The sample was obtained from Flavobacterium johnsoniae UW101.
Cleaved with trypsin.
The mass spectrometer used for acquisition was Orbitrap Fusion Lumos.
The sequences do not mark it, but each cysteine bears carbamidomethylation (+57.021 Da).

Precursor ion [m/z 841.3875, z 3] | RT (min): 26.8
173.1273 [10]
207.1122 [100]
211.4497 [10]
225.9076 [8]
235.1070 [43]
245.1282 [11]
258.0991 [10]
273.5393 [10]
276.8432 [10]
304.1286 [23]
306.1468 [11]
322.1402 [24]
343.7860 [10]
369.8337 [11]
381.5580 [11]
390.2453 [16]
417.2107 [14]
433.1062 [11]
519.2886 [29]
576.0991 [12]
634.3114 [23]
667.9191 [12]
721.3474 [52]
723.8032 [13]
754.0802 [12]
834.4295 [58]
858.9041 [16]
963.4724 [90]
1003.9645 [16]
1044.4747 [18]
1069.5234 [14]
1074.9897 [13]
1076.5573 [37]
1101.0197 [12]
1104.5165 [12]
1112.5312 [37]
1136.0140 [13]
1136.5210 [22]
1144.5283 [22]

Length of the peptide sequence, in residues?
Peptide length = 21 residues.

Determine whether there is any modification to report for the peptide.
Yes (oxidation on M12).

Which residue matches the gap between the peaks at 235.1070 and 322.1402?
The residue mass of serine (S) is 87.0320, which matches the gap of 87.0332.

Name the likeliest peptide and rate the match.
1) AYSLENQHQNNM(+15.99)IELSDESKR | 99%

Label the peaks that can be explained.
207.11: a2, 235.11: b2, 304.13: b3-H2O, 322.14: b3, 390.25: y3, 417.21: b4-H2O, 519.29: y4, 634.31: y5, 721.35: y6, 723.80: b12++, 834.43: y7, 858.90: y14++, 963.47: y8, 1044.47: y17++, 1076.56: y9, 1101.02: y18++, 1112.53: y19-CH4SO++, 1136.01: y19-NH3++, 1136.52: y19-NH3++ M+1, 1144.53: y19++

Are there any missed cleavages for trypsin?
Yes, 1; the enzyme did not cut after K20.

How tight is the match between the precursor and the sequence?
Theoretical m/z = 841.3907, thus error = -3.8 ppm.

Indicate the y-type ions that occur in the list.
y3, y4, y5, y6, y7, y8, y9, y14, y17, y18 and y19.

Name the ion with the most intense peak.
The annotation at m/z 207.1122 is a2, which stands for the first 2 residues (AY), charge 1+, minus CO.